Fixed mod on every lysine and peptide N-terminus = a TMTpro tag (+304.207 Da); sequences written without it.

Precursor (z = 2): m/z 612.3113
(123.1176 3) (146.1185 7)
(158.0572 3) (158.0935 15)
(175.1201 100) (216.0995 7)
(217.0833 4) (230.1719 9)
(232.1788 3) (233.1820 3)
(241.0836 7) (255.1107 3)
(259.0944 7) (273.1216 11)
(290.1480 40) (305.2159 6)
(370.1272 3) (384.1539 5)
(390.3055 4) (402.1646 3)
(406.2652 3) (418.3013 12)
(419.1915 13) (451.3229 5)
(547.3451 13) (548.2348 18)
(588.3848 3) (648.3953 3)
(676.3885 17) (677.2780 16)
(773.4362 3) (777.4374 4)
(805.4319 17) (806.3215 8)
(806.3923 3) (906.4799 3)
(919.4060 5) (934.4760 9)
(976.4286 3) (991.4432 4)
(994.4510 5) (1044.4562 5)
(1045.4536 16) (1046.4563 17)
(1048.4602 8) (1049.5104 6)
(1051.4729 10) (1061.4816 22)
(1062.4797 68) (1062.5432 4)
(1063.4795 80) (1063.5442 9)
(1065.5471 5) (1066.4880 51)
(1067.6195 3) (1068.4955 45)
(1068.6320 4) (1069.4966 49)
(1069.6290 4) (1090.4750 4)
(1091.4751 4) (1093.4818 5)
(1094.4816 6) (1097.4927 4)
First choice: LEEEEDR, probability 0.99
Molecular formula: C44[13C]7H83N11[15N]2O21; Monoisotopic mass: 1222.6002 Da; Mass error: +6.4 ppm; Cleavages seen: 6 of 6; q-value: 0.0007; Residues the ladder does not order: none
Matched peaks: 158.0935 [y1-NH3], 175.1201 [y1], 273.1216 [y2-NH3], 290.1480 [y2], 305.2159 [whole tag], 390.3055 [a1], 402.1646 [y3-NH3], 418.3013 [b1], 419.1915 [y3], 547.3451 [b2], 548.2348 [y4], 648.3953 [a3], 676.3885 [b3], 677.2780 [y5], 777.4374 [a4], 805.4319 [b4], 806.3215 [y6], 906.4799 [a5], 934.4760 [b5], 1049.5104 [b6]

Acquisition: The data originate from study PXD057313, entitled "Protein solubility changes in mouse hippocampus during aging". Sampled organism(s): Mus musculus. Sample details: run type: fraction series; material: hippocampus; fraction: 8. Proteins were subjected to digestion with trypsin. For these measurements the instrument was Orbitrap Exploris 480 and fragmentation was done by HCD.